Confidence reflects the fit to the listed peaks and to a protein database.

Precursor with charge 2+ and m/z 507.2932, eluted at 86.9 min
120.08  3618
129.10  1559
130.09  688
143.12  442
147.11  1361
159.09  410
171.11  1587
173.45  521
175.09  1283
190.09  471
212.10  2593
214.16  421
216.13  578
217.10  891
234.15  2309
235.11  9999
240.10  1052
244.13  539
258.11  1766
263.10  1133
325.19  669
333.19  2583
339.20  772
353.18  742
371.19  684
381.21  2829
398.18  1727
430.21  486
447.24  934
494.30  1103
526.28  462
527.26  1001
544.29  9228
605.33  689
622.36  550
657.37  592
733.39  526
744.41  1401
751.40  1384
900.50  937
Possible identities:
#1 LGVSIPNWK | very high
Error: +1.3 ppm
Source protein: dTDP-4-dehydrorhamnose reductase (rfbD, D5RFH7)
Measured neutral mass: 1012.572 Da
Order taken from the database: none
Labelled peaks: 147.11 y(1), 333.19 y(2), 447.24 y(3), 544.29 y(4), 657.37 y(5), 744.41 y(6), 900.50 y(8), 171.11 b(2), 129.10 y(1)-H2O, 130.09 y(1)-NH3, 430.21 y(3)-NH3, 526.28 y(4)-H2O, 527.26 y(4)-NH3, 339.20 b(4)-H2O, 143.12 a(2), 244.13 internal GVS, 325.19 internal IPN, 398.18 internal PNW, 159.09 imm. W
Probably co-isolated: DFEQIFSK/2 at m/z 507.25, with 234.15 y(2), 263.10 b(2), 381.21 y(3), 494.30 y(4), 622.36 y(5), 751.40 y(6)

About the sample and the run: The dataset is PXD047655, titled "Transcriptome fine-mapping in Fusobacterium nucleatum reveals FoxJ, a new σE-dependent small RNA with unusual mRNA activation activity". Source organism: Fusobacterium nucleatum subsp. nucleatum ATCC 23726. The sample: strain: ATCC 23726; material: cells; genome: NZ_CP028109.1. Proteins were proteolysed with trypsin. The peptide ions were fragmented by HCD; the mass spectrometer was Orbitrap Fusion.